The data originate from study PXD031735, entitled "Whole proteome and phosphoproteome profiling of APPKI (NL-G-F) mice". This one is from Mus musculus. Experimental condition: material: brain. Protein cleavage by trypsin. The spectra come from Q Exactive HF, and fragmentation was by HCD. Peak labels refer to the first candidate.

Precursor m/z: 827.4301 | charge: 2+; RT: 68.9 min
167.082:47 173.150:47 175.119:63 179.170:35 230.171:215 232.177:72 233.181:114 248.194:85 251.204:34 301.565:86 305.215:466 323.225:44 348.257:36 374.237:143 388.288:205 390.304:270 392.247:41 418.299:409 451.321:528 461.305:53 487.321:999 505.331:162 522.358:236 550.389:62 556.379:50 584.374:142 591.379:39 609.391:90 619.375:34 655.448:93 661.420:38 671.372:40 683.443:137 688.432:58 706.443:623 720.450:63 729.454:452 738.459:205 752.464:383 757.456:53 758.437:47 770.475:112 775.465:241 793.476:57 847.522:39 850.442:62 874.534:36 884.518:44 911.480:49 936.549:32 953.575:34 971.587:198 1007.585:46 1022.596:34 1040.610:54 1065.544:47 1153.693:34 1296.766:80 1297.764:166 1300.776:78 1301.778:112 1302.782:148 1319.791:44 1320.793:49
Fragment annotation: 451.321 y1, 522.358 y2, 609.391 y3, 706.443 y4, 418.299 b1, 505.331 y2-17, 591.379 y3-18, 688.432 y4-18, 775.465 y5-98, 874.534 y6-98, 971.587 y7-98, 487.321 b2-98, 584.374 b3-98, 683.443 b4-98, 850.442 b5-98, 390.304 a1, 305.215 whole tag
Sequence: [+304.2071]-LS[+79.9663]PVS[+79.9663]PSAK[+304.2071] (firm)
Chemical formula: C55[13C]14H120N12[15N]4O25P2
Error: +1.2 ppm
Intensity explained: 53%
Cleavages seen: 5 of 8
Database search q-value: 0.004
Taxon: Mus musculus
Precursor neutral mass: 1652.846 Da